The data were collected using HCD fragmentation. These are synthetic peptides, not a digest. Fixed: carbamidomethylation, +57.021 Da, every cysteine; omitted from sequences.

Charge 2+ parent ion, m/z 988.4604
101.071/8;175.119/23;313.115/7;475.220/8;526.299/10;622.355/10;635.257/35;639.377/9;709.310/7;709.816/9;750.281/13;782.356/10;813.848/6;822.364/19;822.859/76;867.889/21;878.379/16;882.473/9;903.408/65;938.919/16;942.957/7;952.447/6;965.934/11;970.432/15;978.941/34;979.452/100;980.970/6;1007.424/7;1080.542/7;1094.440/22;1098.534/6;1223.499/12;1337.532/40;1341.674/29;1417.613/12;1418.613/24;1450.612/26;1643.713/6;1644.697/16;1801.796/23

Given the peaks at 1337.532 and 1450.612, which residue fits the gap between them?
The interval measures 113.080 and matches leucine or isoleucine (L/I), residue mass 113.084.

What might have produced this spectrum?
VAAGNLLNESEKDCGQDR
Certainty: 99%
Other possibilities: n/a

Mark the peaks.
979.452 → parent-H2O++
903.408 → y16++
1337.532 → y11
635.257 → y5
1341.674 → b13
1450.612 → y12
175.119 → y1
1801.796 → b17
1094.440 → y9
867.889 → y15++
878.379 → y7
938.919 → y17++
750.281 → y6
1223.499 → y10
782.356 → y13++
622.355 → b7-NH3
526.299 → b6
639.377 → b7
882.473 → b9
101.071 → imm. Q
475.220 → y4
1080.542 → b11-H2O
1007.424 → y8
1098.534 → b11

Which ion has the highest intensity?
You are looking at parent-H2O++ at m/z 979.452, which corresponds to the whole peptide after loss of water.

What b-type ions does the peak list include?
b6, b7, b9, b11, b13 and b17.